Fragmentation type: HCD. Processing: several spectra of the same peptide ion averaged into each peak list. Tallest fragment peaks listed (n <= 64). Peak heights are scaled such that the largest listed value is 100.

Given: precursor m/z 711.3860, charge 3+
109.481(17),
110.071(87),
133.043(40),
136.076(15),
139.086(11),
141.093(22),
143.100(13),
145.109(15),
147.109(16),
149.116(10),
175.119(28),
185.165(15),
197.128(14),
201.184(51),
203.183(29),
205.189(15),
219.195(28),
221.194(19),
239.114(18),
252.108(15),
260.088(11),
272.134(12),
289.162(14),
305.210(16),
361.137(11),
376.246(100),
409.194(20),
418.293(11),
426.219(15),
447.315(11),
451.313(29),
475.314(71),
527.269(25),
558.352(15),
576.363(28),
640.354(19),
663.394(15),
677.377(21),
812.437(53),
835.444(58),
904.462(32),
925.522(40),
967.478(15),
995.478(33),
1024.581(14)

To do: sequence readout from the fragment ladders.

The 3+ precursor ion, m/z 711.3860, has neutral mass 2131.136 Da.

y ladder as read from the C-terminus, with water plus a proton (19.018) as the base:
y1 175.119: +156.101 = R
y2 289.162: +114.043 = N
y3 426.219: +137.057 = H
y4 527.269: +101.050 = T
y5 640.354: +113.085 = L/I
y7 812.437: +172.083 = a gap (could be A + T, in either order)
y8 925.522: +113.085 = L/I
y9 1024.581: +99.059 = V
Going from the last y ion to the whole peptide (MH+): 1107.56 = a stretch of undetermined residues

b ions: N-terminus first, starting mass one proton (1.007):
b1 376.246: +375.239 = A with the terminal +304.21
b2 475.314: +99.068 = V
b3 576.363: +101.049 = T
b4 663.394: +87.031 = S
b6 835.444: +172.050 = a gap (could be D + G, in either order)
b? 995.478: +160.034 = a gap (could be C + G, in either order)

Between the cleavages of b 995.478 and y 1024.581, by the precursor mass: 113.09 = L/I

What the steps support is (itraq8)-AVTS[172.050 Da][160.034 Da]LVL[172.083 Da]LTHNR; they leave the rest open. L = Leu or Ile.

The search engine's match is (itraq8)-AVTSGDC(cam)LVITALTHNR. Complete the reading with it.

GD accounts for the 172.050 gap (calc. 172.048).
C(cam) accounts for the 160.034 gap (calc. 160.031).
TA accounts for the 172.083 gap (calc. 172.085).
Total: 2131.136 Da calculated, 2131.136 Da from the precursor.

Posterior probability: 0.99
Peak identities:
376.25 b1
110.07 imm H
475.31 b2
835.44 b6
812.44 y7
133.04 imm C(cam)
925.52 y8
995.48 b7
576.36 b3
175.12 y1
527.27 y4
409.19 y3-NH3
640.35 y5
239.11 TH internal
305.21 whole tag
426.22 y3
558.35 b3-H2O
967.48 a7
663.39 b4
252.11 HN internal
289.16 y2
1024.58 y9
272.13 y2-NH3
447.32 a2
260.09 SGD internal
361.14 TSGD internal